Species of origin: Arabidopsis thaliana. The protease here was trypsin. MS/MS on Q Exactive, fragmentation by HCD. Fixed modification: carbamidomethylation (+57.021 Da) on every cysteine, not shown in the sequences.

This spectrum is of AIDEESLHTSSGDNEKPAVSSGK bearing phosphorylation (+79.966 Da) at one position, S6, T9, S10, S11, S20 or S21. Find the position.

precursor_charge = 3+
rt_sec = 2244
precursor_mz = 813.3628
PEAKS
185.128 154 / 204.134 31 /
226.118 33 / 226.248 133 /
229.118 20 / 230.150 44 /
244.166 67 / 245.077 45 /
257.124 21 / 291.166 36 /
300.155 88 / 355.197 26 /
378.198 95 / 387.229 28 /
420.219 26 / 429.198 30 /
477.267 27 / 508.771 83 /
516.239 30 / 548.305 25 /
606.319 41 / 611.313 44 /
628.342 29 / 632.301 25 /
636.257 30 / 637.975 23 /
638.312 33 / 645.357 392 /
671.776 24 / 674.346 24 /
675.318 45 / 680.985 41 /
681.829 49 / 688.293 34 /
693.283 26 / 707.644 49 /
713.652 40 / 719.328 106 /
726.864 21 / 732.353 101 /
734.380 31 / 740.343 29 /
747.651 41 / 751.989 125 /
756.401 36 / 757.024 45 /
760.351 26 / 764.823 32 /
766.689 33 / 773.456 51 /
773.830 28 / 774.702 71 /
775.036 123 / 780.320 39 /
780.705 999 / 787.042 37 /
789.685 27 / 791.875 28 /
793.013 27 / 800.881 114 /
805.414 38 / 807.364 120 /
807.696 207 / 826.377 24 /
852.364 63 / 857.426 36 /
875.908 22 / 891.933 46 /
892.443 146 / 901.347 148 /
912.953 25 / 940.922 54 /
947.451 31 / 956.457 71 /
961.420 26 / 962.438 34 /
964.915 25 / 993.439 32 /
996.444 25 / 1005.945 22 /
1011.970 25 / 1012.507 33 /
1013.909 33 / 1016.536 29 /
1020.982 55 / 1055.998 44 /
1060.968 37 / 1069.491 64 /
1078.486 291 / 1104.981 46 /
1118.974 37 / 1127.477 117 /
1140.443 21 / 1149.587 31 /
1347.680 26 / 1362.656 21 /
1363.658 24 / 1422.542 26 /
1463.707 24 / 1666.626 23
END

The assignment to S6 agrees with y15^2+ at 732.353, y16^2+ at 800.881 and y17^2+ at 857.426, while the assignment to T9 does not. Modification at S6 explains y14^2+ at 681.829, y15^2+ at 732.353 and y16^2+ at 800.881; modification at S10 does not. A fit to y14^2+ at 681.829, y15^2+ at 732.353 and y16^2+ at 800.881 is obtained with S6 and not with S11. AIDEES(ph)LHTSSGDNEKPAVSSGK, modified at S6.

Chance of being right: 99%
Identified fragments: b2 = 185.128, y2 = 204.134, ID internal = 229.118, DE internal = 245.077, y3 = 291.166, b3 = 300.155, EKP internal = 355.197, y4 = 378.198, y8^2+ = 387.229, b4 = 429.198, y5 = 477.267, y10^2+ = 508.771, y6 = 548.305, y13^2+ = 638.312, y7 = 645.357, y14^2+ = 681.829, y15^2+ = 732.353, b7-98 = 740.343, y21^3+ = 751.989, y8 = 773.456, precursor-98^3+ = 780.705, y22^3+ = 789.685, y16-18^2+ = 791.875, y16^2+ = 800.881, precursor-18^3+ = 807.364, precursor-18^3+ 13C = 807.696, y17^2+ = 857.426, y18-98^2+ = 891.933, y18^2+ = 940.922, y19-98^2+ = 956.457, y19-18^2+ = 996.444, y10 = 1016.536, y20-98^2+ = 1020.982, y20-18^2+ = 1060.968, y21-98^2+ = 1078.486, y21-17^2+ = 1118.974, y21^2+ = 1127.477, y14 = 1362.656, y14 13C = 1363.658, b13 = 1422.542, y15 = 1463.707